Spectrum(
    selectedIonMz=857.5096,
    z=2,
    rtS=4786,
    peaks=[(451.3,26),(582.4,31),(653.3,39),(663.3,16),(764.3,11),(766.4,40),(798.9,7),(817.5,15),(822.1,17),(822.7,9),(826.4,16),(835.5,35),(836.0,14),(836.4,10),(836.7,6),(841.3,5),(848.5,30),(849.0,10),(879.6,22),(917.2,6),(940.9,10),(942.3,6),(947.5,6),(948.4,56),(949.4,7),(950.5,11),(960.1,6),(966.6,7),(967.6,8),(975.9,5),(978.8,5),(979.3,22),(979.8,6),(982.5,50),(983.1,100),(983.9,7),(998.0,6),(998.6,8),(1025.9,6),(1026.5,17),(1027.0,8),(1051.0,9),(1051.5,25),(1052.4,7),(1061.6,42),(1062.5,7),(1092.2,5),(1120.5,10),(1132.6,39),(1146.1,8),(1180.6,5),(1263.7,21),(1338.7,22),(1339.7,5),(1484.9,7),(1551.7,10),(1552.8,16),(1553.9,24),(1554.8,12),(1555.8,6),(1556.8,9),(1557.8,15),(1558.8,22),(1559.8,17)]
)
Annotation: 451.3: y1, 582.4: y2, 653.3: y3, 766.4: y4, 879.6: y5, 950.5: y6, 1051.5: y7, 1180.6: y8, 1338.7: y10, 663.3: b4, 764.3: b5, 835.5: b6, 948.4: b7, 1061.6: b8, 1132.6: b9, 1263.7: b10, 817.5: b6-H2O, 848.5: precursor-H2O++, 949.4: b7 isotope, 1052.4: y7 isotope, 1062.5: b8 isotope, 1339.7: y10 isotope
ID: (+304.21)-AGTETAILAMK(+304.21)
Probability: 0.99
Also possible: none
Elemental formula: C63[13C]14H134N14[15N]4O22S
Bonds covered: 9 of 10
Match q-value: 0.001
Precursor neutral mass: 1713.005 Da
Order not shown by the fragments: G2-T3

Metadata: organism=Macaca mulatta. The sample: run type: fraction series; material: seminal fluid; mixed conditions: pre-THC, moderate THC, heavy THC and post-discontinuation samples plus pooled reference. The sample was digested using trypsin. Instrument of acquisition: Orbitrap Fusion. Low-resolution MS/MS; allow 0.5 m/z on fragment masses.